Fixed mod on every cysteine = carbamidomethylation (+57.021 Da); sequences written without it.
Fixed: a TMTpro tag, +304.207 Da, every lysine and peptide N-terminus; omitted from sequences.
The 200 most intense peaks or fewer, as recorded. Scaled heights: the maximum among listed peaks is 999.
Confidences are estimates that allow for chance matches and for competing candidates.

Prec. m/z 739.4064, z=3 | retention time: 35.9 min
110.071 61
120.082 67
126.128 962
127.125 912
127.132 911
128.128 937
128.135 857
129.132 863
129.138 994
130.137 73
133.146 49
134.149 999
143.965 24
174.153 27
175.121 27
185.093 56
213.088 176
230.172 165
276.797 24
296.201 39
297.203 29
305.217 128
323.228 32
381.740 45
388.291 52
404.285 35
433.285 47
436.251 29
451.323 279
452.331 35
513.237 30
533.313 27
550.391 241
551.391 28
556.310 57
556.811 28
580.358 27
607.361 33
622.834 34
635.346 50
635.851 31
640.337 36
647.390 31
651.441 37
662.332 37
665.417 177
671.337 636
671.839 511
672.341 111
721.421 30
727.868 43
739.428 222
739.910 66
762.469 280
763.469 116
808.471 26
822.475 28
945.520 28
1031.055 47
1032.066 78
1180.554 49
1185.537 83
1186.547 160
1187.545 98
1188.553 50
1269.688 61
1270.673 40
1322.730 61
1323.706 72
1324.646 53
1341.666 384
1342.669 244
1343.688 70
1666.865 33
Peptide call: VREESSFSDIPDVK 0.90
Modified residues: only the fixed ones
Molecular formula: C85[13C]14H160N20[15N]4O32
Calculated monoisotopic mass: 2215.1982 Da
Intensity explained: 83%
Bonds covered: 6 of 13
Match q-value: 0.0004
Source protein: Volume-regulated anion channel subunit LRRC8D (Lrrc8d, Q8BGR2)
Residues: 401-414
Protein's organism: Mus musculus
Observed mass: 2215.197 Da
Stretches of unproven order: R2-D9
Peak annotations: y1 = 451.323; y2 = 550.391; y3 = 665.417; y4 = 762.469; y4++ = 381.740; b1 = 404.285; b9 = 1341.666; b9++ = 671.337; b9-NH3 = 1324.646; b9-H2O++ = 662.332; internal PD-CO = 185.093; internal PD = 213.088; Imm-F = 120.082; intact tag = 305.217; reporter ion = 126.128; reporter ion = 127.125; reporter ion = 127.132; reporter ion = 128.128; reporter ion = 128.135; reporter ion = 129.132; reporter ion = 129.138; reporter ion = 130.137; reporter ion = 133.146; reporter ion = 134.149; y2 iso1 = 551.391; b9++ iso1 = 671.839; b9++ iso2 = 672.341; y4 iso1 = 763.469; b9 iso1 = 1342.669

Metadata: The sample was obtained from Mus musculus. The sample: material: medial prefrontal cortex. Digestion enzyme: trypsin. Instrument = Orbitrap Fusion Lumos.